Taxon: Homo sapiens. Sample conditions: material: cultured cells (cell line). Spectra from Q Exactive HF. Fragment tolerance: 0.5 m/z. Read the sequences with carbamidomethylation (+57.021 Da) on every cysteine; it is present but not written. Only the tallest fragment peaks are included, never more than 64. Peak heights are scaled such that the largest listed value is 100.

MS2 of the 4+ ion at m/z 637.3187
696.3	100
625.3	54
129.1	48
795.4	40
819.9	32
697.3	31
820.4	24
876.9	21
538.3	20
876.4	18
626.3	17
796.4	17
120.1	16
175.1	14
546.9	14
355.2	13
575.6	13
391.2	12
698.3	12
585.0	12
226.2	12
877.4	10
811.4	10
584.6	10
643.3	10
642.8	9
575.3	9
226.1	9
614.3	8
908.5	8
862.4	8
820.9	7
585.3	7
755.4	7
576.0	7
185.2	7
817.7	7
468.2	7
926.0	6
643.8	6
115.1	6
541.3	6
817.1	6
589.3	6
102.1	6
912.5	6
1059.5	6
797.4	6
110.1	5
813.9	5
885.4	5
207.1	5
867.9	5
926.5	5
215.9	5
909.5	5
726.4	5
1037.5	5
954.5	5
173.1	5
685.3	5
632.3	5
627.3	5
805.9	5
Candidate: no peptide assigned
Observed mass: 2545.246 Da